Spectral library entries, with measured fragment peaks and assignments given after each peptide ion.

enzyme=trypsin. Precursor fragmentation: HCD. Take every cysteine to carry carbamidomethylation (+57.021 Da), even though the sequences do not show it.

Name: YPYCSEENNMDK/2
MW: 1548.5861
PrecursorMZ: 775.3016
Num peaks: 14
233.129 999 a2
261.124 563 b2
262.139 262 y2
306.614 139
407.717 146
421.160 179
532.145 160
621.271 200 y5
693.773 439 y11++
879.344 171 y7
966.387 374 y8
1126.417 475 y9
1289.479 514 y10
1504.539 190
P(correct): 99%

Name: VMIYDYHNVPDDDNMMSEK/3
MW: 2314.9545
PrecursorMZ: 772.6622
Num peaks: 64
187.145 88
200.141 71
203.122 999 a2
215.140 126
217.138 145
218.151 125
223.157 362
231.117 499 b2
243.134 63
244.165 149
249.162 72
251.151 273
252.110 69 internal HN
276.156 54 y2
301.132 83 internal YH
310.213 58
333.175 72
343.163 56
351.181 76 internal HNV
357.179 71
362.182 72
363.189 133 y3
392.182 62 internal IYD
494.233 126 y4
514.251 52
530.204 62 internal DYHN
543.351 82
572.245 53
579.223 56 internal YDYH
600.248 102
611.291 54
664.313 63
693.269 158
739.316 75 y6
764.365 59
766.320 111 y13++
792.340 141
806.358 229
807.340 70
811.402 116
812.388 54
823.367 89
843.402 369
854.343 75 y7
877.431 75
905.417 166
906.409 67
936.450 85
969.388 74
986.897 125 y16++
1036.461 97 b8
1039.489 88
1043.439 139 y17++
1083.521 69
1084.398 82 y9
1088.511 124
1181.450 825 y10
1217.542 98
1278.572 62
1280.514 90 y11
1296.581 351
1329.602 64 b11-H2O
1394.565 158 y12
1409.671 92
P(correct): 99%

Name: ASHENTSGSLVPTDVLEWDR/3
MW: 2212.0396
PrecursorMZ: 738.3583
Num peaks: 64
172.115 169
175.119 417 y1
183.113 73
200.139 355
201.123 76
215.139 70
217.137 813
228.135 259
243.136 91
244.165 90
245.132 292
289.190 74
290.147 98 y2
314.134 105 internal PTD
357.178 116
359.175 558
382.177 64
403.229 100
413.203 108 internal VPTD
427.175 79 b9-H2O++
436.184 71 b9++
444.264 84
472.259 60
476.226 79 y3
488.215 61
516.241 341
565.779 177 y9++
601.306 108
605.272 65 y4
630.286 317
631.282 79
640.281 59 b6
663.385 93
664.369 102
718.353 131 y5
743.371 331
779.377 206
780.366 83
784.325 69 b8
791.433 74
817.417 97 y6
853.340 301 b9-H2O
871.356 270 b9
874.407 476
878.433 321
932.457 172 y7
966.421 243 b10-H2O
984.441 223 b10
985.431 180
991.524 132
1003.454 954
1013.441 67
1033.492 211 y8
1034.510 78
1066.499 59 b11-NH3
1083.503 115 b11
1091.559 84
1092.549 72
1112.531 69 y9-H2O
1116.540 249
1130.548 999 y9
1213.555 79
1230.580 503
1355.629 68
P(correct): 99%

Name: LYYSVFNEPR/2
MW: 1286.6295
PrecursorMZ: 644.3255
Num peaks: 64
136.076 999 imm. Y
147.113 255
155.118 83
156.077 47
171.078 60
173.129 47
175.120 100 y1
183.114 78
185.166 87
188.104 86
199.181 221
200.140 804
201.123 78
216.098 689
223.108 69
227.177 141
228.134 225
235.119 55
244.094 92
249.161 709 a2
251.102 76
255.146 86 y2-NH3
260.198 90
261.157 77
272.173 357 y2
277.155 284 b2
284.162 136
299.139 69
318.179 49
329.184 148
343.161 44
359.117 44
384.226 61
385.227 67
396.161 43
397.247 51
400.200 48
444.280 59
490.283 50
503.285 82
515.257 108 y4
530.820 46
586.250 62
618.311 75
635.294 59
660.383 74
662.329 366 y5
692.266 65
730.415 78
731.405 76
761.393 176 y6
775.416 48
845.438 228
848.430 500 y7
862.453 204
958.527 242
961.442 199
991.490 129
1011.491 706 y8
1060.514 280
1062.522 405
1071.608 108
1174.552 102 y9
1175.580 100
P(correct): 99%

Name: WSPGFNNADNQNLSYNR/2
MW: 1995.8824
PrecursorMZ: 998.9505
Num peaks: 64
155.083 174
175.119 207 y1
244.091 105
257.093 72
262.151 138
274.156 71
289.162 132 y2
302.150 159 internal PGF
315.131 104
326.149 82
372.152 125
399.171 72
415.198 89
416.194 159 internal PGFN
425.177 122
443.188 154
452.224 135 y3
462.232 142
528.277 93
530.240 80 internal PGFNN
539.261 423 y4
556.274 75
584.255 80
633.301 85
634.287 147
639.313 79
652.344 173 y5
657.317 77
716.303 163
732.355 87
766.389 212 y6
804.387 89
845.382 83
853.882 338 y15-NH3++
862.395 640 y15++
862.896 999 y15++ M+1
890.437 73
891.427 186
894.441 140 y7
906.412 74
981.428 89
990.449 90 p-NH3++
1008.490 424 y8
1009.508 239
1020.463 170
1123.516 388 y9
1183.526 274
1194.544 188 y10
1283.605 73
1284.578 190
1308.594 208 y11
1340.633 242
1341.602 749
1342.588 229
1422.651 294 y12
1423.655 295 y12 M+1
1441.654 235
1442.659 699
1554.743 140
1555.728 278
1626.737 185 y14
1627.718 147
1723.797 139 y15
1724.755 122
P(correct): 99%

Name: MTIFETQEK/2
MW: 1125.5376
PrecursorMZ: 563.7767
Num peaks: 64
120.081 470 imm. F
129.102 999 y1-H2O
130.086 363 y1-NH3
136.076 410
147.113 662 y1
160.079 628
166.061 316
170.093 277
173.129 186
175.119 125
187.144 202 internal TI-CO
199.181 80
200.140 96
201.124 199
205.101 455 a2
209.140 123
215.085 362 b2-H2O
215.139 134 internal TI
218.060 141
218.096 172
220.109 139
226.119 123
230.114 100 internal TQ
233.096 409 b2
233.166 127 internal IF-CO
234.124 122
237.135 535
239.115 85
249.159 96
251.151 366
258.146 150 y2-H2O
260.197 286
261.159 144 internal IF
276.156 202 y2
277.119 142 internal FE
288.132 82
310.177 115
328.169 173 b3-H2O
348.189 79
386.206 83 y3-H2O
387.188 93 y3-NH3
453.175 112
473.241 106
505.264 329 y4
507.247 119
575.306 102
616.296 103 y5-H2O
634.303 349 y5
635.288 102
662.327 547
680.360 105
742.428 79
765.347 80
766.350 140
769.316 142
777.352 130
781.374 875 y6
808.448 103
876.430 271
880.441 133
882.421 141
894.457 414 y7
995.506 249 y8
1028.506 163
P(correct): 99%